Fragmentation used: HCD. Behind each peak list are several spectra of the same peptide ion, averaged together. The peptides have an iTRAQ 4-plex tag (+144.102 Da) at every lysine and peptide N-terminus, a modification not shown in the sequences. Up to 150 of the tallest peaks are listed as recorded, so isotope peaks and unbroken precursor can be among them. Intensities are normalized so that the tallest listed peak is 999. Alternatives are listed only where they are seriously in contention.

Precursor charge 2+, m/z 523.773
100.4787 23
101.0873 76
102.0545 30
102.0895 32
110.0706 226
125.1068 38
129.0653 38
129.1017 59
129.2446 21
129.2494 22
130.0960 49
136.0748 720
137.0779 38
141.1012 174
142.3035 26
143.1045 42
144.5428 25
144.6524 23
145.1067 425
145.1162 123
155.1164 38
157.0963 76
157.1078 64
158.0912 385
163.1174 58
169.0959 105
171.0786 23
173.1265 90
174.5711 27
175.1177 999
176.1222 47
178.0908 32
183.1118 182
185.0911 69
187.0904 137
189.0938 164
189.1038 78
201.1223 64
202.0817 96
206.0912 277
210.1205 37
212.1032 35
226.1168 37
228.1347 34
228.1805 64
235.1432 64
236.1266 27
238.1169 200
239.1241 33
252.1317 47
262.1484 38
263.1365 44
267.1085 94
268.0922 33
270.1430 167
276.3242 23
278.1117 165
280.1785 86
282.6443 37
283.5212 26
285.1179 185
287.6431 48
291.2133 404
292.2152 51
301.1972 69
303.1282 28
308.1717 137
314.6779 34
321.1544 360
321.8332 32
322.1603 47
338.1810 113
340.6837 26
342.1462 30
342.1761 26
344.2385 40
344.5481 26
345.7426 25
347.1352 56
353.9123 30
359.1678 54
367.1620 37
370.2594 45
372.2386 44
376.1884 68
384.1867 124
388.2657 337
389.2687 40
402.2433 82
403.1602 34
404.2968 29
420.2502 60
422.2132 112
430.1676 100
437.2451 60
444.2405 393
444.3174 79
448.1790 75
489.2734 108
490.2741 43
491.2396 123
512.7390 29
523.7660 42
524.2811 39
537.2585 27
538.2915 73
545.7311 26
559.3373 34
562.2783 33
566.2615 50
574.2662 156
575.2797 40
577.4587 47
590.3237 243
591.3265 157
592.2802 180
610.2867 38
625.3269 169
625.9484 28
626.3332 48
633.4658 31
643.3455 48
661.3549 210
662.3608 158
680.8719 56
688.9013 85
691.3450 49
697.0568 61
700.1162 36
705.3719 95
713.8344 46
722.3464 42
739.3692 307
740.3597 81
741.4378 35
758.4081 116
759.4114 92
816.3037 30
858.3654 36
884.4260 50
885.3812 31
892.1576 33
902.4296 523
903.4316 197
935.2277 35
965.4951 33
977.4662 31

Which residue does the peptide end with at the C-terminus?
Arginine (R)

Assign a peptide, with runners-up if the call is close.
1. YNSTVYR: high, 99%

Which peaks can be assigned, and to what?
136.0748,Imm-Y
137.0779,Imm-Y 13C
145.1067,cleaved tag
157.1078,y1-H2O
158.0912,y1-NH3
175.1177,y1
176.1222,y1 13C
280.1785,a1
285.1179,internal NST-H2O
303.1282,internal NST
308.1717,b1
321.1544,y2-NH3
322.1603,y2-NH3 13C
338.1810,y2
422.2132,b2
437.2451,y3
491.2396,b3-H2O
523.7660,precursor++
538.2915,y4
592.2802,b4-H2O
610.2867,b4
625.3269,y5
626.3332,y5 13C
691.3450,b5-H2O
722.3464,y6-NH3
739.3692,y6

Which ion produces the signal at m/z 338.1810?
The m/z 338.1810 peak is y2, meaning the last 2 residues (YR), charge 1+.

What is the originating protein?
Allene oxide synthase, chloroplastic (CYP74A, Q96242), residues 92 to 98.